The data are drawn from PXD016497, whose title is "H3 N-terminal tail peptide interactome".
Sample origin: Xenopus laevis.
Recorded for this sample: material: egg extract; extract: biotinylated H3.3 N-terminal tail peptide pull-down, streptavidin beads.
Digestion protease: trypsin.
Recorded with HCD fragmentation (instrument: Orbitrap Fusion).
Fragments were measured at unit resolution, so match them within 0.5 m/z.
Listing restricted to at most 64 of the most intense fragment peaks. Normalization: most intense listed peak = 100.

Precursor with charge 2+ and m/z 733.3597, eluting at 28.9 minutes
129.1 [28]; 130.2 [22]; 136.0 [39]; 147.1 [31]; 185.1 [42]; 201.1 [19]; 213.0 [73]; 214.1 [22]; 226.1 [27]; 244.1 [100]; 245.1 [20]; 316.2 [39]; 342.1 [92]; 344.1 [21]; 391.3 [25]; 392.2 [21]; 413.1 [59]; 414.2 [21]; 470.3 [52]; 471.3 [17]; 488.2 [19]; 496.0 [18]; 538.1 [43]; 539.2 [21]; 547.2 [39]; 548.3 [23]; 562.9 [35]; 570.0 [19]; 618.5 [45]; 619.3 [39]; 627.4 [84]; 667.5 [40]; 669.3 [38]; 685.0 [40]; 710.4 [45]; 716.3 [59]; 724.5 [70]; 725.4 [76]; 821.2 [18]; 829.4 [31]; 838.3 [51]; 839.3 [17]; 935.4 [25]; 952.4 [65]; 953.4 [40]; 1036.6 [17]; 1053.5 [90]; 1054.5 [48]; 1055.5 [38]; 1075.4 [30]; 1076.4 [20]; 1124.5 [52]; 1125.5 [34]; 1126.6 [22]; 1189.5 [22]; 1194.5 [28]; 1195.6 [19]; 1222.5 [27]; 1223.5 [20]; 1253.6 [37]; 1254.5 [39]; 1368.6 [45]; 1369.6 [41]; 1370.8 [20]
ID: PDEATNQYRFPK
Chance of being right: 0.99
PTMs: none
Molecular formula: C65H96N18O21
Monoisotopic mass: 1464.6997 Da
Error: +3.5 ppm
Cleavages seen: 11 of 11
Observed mass: 1464.705 Da
Marked peaks:
mz,ion
147.1,y1
244.1,y2
391.3,y3
547.2,y4
710.4,y5
838.3,y6
952.4,y7
1053.5,y8
1124.5,y9
562.9,y9²⁺
1253.6,y10
627.4,y10²⁺
1368.6,y11
685.0,y11²⁺
213.0,b2
342.1,b3
413.1,b4
1075.4,b9
538.1,b9²⁺
1222.5,b10
129.1,y1-H2O
226.1,y2-H2O
935.4,y7-NH3
496.0,b5-H2O
185.1,a2
1194.5,a10
724.5,prec-H2O²⁺
136.0,imm Y
414.2,b4 isotope
839.3,y6 isotope
953.4,y7 isotope
1054.5,y8 isotope
1076.4,b9 isotope
1125.5,y9 isotope
1223.5,b10 isotope
1369.6,y11 isotope